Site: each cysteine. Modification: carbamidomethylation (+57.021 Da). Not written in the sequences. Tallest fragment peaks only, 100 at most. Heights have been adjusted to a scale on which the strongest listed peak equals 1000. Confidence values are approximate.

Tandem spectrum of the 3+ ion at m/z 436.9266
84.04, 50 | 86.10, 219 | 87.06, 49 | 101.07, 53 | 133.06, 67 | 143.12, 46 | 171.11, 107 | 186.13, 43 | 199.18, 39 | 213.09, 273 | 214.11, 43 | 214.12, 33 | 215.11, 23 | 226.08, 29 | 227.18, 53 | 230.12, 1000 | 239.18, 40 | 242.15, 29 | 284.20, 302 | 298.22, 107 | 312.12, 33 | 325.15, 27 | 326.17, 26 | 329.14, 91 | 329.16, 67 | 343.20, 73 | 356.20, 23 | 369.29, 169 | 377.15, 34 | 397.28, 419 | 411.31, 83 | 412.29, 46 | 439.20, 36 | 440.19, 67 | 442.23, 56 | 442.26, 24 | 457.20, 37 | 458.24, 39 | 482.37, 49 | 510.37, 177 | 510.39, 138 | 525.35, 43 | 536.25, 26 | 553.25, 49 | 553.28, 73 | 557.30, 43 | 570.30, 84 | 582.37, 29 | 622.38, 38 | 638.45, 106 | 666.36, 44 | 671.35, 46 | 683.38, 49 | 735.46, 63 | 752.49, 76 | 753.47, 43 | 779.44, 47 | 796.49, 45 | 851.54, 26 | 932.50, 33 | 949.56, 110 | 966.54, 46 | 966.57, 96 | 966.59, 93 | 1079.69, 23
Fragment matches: imm. Q-NH3 (84.04) | imm. L/I (86.10) | imm. N (87.06) | imm. Q (101.07) | y1 (133.06) | b2 (171.11) | int NV-CO (186.13) | int LI-CO (199.18) | y2-NH3 (213.09) | int NV (214.12) | int LI (227.18) | y2 (230.12) | int LQ (242.15) | b3 (284.20) | y3-NH3 (326.17) | y3 (343.20) | a4 (369.29) | b4 (397.28) | int NVDL (442.23) | y4 (458.24) | a5 (482.37) | b5 (510.37) | y5 (557.30) | y6 (671.35) | b7-NH3 (735.46) | b7 (752.49) | b8 (851.54) | b9-NH3 (949.56) | b9 (966.57)
Possible sequences: {"VALILQNVDLPN": "secure, 99%"}
Modified residues: none
Formula: C59H101N15O18
Matched intensity: 67%
Cleavages seen: 10 of 11
Protein: 1,4-alpha-glucan-branching enzyme (GBE1, Q04446)
Protein positions: 691-702
Protein's organism: Homo sapiens
Precursor neutral mass: 1307.758 Da

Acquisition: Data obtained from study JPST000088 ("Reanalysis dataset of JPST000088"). In terms of species, the sample is from Homo sapiens. Enzyme: trypsin. Run on TripleTOF 5600.